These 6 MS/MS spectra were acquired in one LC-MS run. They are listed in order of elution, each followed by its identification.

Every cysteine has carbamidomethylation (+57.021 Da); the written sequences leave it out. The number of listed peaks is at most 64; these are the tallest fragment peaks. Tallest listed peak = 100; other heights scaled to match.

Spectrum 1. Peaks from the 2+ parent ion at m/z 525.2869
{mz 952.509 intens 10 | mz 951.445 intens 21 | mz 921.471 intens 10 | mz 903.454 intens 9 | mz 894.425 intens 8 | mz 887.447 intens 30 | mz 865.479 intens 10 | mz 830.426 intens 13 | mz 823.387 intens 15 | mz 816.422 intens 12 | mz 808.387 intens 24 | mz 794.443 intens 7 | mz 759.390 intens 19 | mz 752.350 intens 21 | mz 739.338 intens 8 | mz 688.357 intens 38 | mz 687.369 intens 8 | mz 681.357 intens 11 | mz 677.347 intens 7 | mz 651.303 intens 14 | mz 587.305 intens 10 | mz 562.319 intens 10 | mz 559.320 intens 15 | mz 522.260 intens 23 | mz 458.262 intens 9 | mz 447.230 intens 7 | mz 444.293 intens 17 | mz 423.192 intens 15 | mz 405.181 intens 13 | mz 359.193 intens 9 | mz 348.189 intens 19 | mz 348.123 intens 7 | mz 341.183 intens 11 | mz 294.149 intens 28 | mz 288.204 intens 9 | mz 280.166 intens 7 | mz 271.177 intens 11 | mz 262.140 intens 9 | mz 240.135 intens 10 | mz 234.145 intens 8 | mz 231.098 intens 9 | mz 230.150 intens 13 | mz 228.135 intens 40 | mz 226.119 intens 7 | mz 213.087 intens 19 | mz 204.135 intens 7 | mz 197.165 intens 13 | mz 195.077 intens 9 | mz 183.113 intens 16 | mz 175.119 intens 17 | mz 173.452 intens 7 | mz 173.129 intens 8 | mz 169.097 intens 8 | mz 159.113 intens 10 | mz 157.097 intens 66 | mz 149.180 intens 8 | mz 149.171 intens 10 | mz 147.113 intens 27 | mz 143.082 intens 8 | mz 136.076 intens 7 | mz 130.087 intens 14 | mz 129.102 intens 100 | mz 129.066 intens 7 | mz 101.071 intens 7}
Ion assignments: y1 +K 147.113; y2 +S 234.145; y3 +N 348.189; y5 +TI 562.319; y6 +D 677.347; y7 +M 808.387; y8 +I 921.471; b7 816.422; b8 +S 903.454; y1-H2O 129.102; y1-NH3 130.087
Possible identities:
1) KIMDTINSK: strong, 90%
Precursor neutral mass: 1048.559 Da
Residues the ladder does not order: T5-I6
Apparently also in the isolation window: VGAATEVEM[+15.9949]K [z=2] - b2 157.097; b3 228.135; y2 294.149; y3 423.192; y4 522.260; y5 651.303; y6 752.350; y7 823.387; y8 894.425; y9 951.445

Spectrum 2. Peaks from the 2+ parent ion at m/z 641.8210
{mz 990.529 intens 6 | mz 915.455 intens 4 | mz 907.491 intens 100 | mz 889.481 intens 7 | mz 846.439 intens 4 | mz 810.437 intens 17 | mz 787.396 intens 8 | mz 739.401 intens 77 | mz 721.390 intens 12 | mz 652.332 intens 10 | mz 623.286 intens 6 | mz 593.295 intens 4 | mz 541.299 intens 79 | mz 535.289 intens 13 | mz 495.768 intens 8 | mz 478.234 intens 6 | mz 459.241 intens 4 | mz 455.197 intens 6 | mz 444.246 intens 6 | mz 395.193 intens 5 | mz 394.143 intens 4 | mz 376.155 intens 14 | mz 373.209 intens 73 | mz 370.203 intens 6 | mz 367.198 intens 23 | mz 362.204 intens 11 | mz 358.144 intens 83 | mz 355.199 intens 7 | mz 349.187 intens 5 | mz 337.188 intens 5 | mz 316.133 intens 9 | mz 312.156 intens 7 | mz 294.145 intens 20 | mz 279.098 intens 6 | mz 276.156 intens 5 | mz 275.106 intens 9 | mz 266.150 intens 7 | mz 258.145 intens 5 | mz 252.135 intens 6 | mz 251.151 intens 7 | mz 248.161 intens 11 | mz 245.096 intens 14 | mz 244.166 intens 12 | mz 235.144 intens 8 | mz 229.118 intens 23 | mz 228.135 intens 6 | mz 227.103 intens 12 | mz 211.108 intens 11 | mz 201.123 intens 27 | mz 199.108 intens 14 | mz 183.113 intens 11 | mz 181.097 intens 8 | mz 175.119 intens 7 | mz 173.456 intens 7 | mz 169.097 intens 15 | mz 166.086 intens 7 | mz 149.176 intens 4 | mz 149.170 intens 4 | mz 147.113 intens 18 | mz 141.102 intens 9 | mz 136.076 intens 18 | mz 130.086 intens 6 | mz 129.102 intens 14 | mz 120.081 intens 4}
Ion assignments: y1 +K 147.113; y2 +E 276.156; y3 +P 373.209; y4 +A 444.246; y5 +P 541.299; y7 +PT 739.401; y7²⁺ 370.203; y8 +A 810.437; y9 +P 907.491; b2 +EV 229.118; b3 +M[+15.9949] 376.155; y1-H2O 129.102; y1-NH3 130.086; y2-H2O 258.145; y3-H2O 355.199; y7-H2O 721.390; y9-H2O 889.481; y10-CH4SO 990.529; b2-H2O 211.108; b3-CH4SO 312.156; b3-H2O 358.144; b4-H2O 455.197; b6-H2O 623.286; b9-CH4SO 846.439; a2 201.123; int PA-CO 141.102; int PA 169.097; int PT-H2O 181.097; int PT 199.108; int PE 227.103; int M[+15.9949]P 245.096; int PAP 266.150; int M[+15.9949]PA 316.133; int PAPT 367.198; int PAPE 395.193; int PAPTPA 535.289; int PTPAPE 593.295
Possible identities:
1) EVM[+15.9949]PAPTPAPEK: very strong, 99%
Precursor neutral mass: 1281.627 Da
Residues the ladder does not order: E1-V2, P6-T7

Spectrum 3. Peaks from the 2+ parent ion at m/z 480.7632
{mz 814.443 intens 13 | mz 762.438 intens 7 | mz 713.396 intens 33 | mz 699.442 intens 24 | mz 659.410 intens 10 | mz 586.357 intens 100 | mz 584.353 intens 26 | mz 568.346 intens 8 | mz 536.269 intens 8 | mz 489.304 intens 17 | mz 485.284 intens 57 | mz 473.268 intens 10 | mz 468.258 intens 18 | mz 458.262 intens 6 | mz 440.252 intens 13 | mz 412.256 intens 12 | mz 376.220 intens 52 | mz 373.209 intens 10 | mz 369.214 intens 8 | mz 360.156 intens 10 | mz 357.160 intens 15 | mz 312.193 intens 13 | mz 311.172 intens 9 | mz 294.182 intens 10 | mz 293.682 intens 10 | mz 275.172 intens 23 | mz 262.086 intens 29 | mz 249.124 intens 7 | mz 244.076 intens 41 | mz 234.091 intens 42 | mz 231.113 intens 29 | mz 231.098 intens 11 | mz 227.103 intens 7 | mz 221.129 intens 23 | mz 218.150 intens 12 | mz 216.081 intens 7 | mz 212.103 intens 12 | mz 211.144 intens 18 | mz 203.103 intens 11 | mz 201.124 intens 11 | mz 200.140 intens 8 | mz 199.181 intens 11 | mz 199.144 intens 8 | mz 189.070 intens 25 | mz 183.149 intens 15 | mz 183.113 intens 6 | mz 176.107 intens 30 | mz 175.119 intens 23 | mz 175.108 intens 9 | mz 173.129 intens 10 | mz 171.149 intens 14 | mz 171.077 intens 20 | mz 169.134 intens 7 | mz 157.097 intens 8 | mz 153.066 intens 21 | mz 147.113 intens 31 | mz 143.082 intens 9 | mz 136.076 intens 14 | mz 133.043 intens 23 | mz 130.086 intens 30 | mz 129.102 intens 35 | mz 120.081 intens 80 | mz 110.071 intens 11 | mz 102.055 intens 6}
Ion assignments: y1 +K 147.113; y2 +A 218.150; y3 +G 275.172; y4 +T 376.220; y5 +L 489.304; y6 +P 586.357; y6²⁺ 293.682; y7 +L 699.442; b2 +CT 262.086; y1-H2O 129.102; y1-NH3 130.086; y2-H2O 200.140; y2-NH3 201.124; y6-H2O 568.346; b2-H2O 244.076; b3-H2O 357.160; a1 133.043; a2 234.091; int TLP-H2O 294.182; int TLP 312.193; int PLTG 369.214; int PLTGA 440.252
Possible identities:
1) CTLPLTGAK: very strong, 99%
Precursor neutral mass: 959.512 Da
Residues the ladder does not order: C1-T2
Apparently also in the isolation window: FTEVPNVR [z=2] - y1 175.119; b2 249.124; y4 485.284; y5 584.353; y6 713.396; y7 814.443

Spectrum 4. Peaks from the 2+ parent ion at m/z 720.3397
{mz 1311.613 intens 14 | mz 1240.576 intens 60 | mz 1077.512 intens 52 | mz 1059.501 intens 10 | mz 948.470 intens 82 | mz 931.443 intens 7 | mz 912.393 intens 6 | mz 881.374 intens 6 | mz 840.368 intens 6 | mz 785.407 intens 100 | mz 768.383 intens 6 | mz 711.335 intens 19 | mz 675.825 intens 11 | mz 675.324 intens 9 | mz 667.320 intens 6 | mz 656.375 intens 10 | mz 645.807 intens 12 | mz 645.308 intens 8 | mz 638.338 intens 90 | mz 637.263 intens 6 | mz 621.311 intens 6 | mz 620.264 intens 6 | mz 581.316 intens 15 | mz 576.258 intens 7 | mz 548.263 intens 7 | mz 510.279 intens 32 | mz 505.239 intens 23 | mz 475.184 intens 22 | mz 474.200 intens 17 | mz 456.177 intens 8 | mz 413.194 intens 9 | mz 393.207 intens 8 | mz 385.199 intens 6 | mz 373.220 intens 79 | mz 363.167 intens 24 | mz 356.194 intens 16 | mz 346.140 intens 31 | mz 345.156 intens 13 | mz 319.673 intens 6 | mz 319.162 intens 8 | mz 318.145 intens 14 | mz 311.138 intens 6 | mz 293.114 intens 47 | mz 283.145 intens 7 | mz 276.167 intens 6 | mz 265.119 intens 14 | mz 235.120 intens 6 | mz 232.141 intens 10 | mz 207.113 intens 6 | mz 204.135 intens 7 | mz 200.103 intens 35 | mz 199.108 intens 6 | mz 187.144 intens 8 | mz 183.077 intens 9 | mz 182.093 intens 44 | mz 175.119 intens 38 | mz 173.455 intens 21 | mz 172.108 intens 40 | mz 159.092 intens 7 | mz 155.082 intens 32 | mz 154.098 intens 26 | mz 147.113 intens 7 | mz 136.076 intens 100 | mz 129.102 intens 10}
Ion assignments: y1 +R 175.119; y2 +T 276.167; y3 +P 373.220; y4 +H 510.279; y5 +A 581.316; y6 +G 638.338; y6²⁺ 319.673; y7 +F 785.407; y7²⁺ 393.207; y8 +Y 948.470; y9 +E 1077.512; y10 +Y 1240.576; y11 +A 1311.613; b2 +QA 200.103; b3 +Y 363.167; y3-NH3 356.194; y6-NH3 621.311; y7-NH3 768.383; y8-NH3 931.443; y9-H2O 1059.501; b2-H2O 182.093; b2-NH3 183.077; b3-H2O 345.156; b3-NH3 346.140; b4-H2O 474.200; b4-NH3 475.184; b5-H2O 637.263; b8-H2O 912.393; a2 172.108; precursor-H2O²⁺ 711.335; int PT 199.108; int HP 235.120; int YE-CO 265.119; int YF-CO 283.145; int YE 293.114; int YF 311.138; int FGAH 413.194; int YEY 456.177; Imm-Y 136.076
Possible identities:
1) QAYEYFGAHPTR: very strong, 99%
Precursor neutral mass: 1438.665 Da
Residues the ladder does not order: none

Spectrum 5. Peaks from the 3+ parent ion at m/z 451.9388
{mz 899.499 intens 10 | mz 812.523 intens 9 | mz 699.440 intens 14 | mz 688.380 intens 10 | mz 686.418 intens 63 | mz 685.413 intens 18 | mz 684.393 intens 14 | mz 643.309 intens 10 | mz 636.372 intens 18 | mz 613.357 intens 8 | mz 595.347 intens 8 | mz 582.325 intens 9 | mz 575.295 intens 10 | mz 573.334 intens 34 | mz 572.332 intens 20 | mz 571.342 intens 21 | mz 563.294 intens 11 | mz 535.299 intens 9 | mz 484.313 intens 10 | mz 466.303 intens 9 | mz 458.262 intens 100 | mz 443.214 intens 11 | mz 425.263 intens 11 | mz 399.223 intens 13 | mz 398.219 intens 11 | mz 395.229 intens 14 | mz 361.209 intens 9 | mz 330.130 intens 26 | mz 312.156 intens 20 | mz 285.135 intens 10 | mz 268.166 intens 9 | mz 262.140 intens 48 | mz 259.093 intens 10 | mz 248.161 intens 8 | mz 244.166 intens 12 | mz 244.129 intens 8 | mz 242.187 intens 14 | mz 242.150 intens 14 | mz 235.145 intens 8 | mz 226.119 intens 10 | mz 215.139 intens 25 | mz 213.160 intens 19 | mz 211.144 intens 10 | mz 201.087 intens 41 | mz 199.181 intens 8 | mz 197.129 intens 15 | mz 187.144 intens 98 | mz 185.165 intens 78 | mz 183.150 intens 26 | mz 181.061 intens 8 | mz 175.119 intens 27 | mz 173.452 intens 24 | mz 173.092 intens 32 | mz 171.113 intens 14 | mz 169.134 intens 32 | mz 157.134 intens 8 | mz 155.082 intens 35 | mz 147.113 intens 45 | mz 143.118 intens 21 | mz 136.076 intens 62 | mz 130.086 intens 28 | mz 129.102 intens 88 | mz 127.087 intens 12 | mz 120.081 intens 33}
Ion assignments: y1 +K 147.113; y2 +D 262.140; y3 +V 361.209; y4 +P 458.262; y5 +I 571.342; y6 +K 699.440; y7 +L 812.523; b2 +IV 213.160; y1-H2O 129.102; y1-NH3 130.086; y2-H2O 244.129; b4-H2O 395.229; b11-H2O²⁺ 595.347; a2 185.165; int PVD 312.156; int AEE 330.130; int AEEL 443.214; int ELKI 484.313
Possible identities:
1) IVAEELKIPVDK: very strong, 99%
Precursor neutral mass: 1352.795 Da
Residues the ladder does not order: I1-V2, A3-E5

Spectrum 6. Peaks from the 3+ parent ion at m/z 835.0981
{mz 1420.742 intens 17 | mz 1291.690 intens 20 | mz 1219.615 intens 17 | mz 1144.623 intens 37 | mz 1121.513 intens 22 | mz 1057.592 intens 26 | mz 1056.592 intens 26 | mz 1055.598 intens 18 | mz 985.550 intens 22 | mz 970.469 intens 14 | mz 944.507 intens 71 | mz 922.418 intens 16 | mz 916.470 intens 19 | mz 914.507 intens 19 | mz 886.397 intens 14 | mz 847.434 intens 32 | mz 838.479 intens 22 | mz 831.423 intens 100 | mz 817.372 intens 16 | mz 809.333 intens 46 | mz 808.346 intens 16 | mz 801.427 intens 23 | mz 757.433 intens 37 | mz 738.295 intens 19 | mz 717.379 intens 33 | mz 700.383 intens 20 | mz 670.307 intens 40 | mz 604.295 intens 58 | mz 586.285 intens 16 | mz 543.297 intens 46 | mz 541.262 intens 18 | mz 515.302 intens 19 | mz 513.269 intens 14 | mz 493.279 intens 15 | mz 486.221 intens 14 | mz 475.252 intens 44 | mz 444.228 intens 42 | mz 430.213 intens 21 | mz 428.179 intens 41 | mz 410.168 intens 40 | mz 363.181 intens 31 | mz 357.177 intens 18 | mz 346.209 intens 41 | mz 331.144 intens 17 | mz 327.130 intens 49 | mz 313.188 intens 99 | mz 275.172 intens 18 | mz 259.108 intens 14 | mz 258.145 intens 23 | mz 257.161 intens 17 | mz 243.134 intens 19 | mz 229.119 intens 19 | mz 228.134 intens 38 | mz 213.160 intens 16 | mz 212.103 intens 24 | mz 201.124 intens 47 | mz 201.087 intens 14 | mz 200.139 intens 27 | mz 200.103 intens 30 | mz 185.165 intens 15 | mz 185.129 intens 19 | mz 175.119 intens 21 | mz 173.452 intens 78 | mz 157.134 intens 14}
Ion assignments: y2 +QK 275.172; y3 +A 346.209; y4 +E 475.252; y5 +E 604.295; y6 +I 717.379; y7 +N 831.423; y8 +I 944.507; y9 +L 1057.592; y10 +S 1144.623; y11 +F 1291.690; y12 +E 1420.742; b2 +LA 185.129; b3 +Q 313.188; b4 +M 444.228; b5 +V 543.297; b9 970.469; y2-H2O 257.161; y2-NH3 258.145; y5-H2O 586.285; a2 157.134; a5 515.302; int PND 327.130; int AQM 331.144; int NIE 357.177; int PNDT 428.179; int AQMV 430.213; int NIEE 486.221; int PNDTI 541.262; int PNDTIE 670.307
Possible identities:
1) LAQMVPNDTIEFSLINIEEAQK: very strong, 99%
Precursor neutral mass: 2502.272 Da
Residues the ladder does not order: L1-A2, P6-T9, Q21-K22

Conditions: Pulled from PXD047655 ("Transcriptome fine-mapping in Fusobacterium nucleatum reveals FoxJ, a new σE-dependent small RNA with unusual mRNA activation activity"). The specimen is from Fusobacterium nucleatum subsp. nucleatum ATCC 23726. Sample conditions: strain: ATCC 23726; material: cells; genome: NZ_CP028109.1. For digestion, trypsin was used. The measurements used Orbitrap Fusion as the mass spectrometer and HCD for fragmentation.